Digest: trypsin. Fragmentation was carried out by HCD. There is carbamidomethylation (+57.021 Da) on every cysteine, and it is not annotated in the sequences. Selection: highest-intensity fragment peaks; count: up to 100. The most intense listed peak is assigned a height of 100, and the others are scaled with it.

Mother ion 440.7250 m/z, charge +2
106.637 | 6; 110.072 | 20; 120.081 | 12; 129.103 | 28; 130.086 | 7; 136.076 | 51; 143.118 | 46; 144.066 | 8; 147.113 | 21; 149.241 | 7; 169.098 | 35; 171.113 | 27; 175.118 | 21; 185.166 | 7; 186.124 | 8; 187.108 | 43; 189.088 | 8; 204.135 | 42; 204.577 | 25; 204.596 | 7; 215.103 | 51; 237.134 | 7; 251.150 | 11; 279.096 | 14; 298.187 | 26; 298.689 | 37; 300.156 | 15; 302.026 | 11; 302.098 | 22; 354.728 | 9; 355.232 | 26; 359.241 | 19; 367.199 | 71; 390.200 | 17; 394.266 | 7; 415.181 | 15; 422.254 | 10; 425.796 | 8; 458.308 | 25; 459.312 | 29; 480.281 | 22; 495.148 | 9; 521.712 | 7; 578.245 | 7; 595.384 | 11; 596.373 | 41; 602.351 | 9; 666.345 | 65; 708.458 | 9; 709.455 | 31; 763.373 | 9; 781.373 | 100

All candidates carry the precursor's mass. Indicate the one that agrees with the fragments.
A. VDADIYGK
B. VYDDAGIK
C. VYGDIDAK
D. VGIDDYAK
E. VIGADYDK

A (VDADIYGK). b and y ions matched: 7 for A, 2 for B, 2 for C, 2 for D and 2 for E.

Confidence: very strong, 99%
Assignments:
ion	m/z
y(1)	147.11
y(2)	204.14
y(3)	367.20
y(4)	480.28
y(6)	666.35
y(7)	781.37
b(2)	215.10
y(1)-H2O	129.10
y(1)-NH3	130.09
y(2)-H2O	186.12
a(2)	187.11
internal-ADI	300.16
internal-DAD	302.10
internal-DADI	415.18
immonium Y	136.08